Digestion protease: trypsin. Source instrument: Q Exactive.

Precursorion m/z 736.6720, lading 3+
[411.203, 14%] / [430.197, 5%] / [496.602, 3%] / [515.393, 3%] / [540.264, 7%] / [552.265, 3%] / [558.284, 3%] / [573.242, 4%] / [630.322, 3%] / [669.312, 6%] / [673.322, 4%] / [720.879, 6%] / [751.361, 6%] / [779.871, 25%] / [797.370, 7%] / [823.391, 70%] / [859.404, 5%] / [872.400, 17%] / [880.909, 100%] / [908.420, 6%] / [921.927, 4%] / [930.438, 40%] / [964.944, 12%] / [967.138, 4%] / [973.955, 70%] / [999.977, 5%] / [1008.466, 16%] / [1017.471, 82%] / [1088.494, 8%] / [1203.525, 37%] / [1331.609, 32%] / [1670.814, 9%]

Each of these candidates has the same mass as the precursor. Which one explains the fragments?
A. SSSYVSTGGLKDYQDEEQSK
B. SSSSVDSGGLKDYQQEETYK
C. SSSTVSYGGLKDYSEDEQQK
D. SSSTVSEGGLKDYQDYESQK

Answer B: SSSSVDSGGLKDYQQEETYK. How many b and y ions match? 3 for A, 13 for B, 3 for C and 2 for D.

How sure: 99%
Ion assignments: y4 at 540.264 | y5 at 669.312 | y6 at 797.370 | y8 at 1088.494 | y9 at 1203.525 | y10 at 1331.609 | y12(2+) at 751.361 | y13(2+) at 779.871 | y14(2+) at 823.391 | y15(2+) at 880.909 | y16(2+) at 930.438 | y17(2+) at 973.955 | y18(2+) at 1017.471 | y15-NH3(2+) at 872.400 | y16-NH3(2+) at 921.927 | y17-H2O(2+) at 964.944 | y18-H2O(2+) at 1008.466 | b5-H2O at 430.197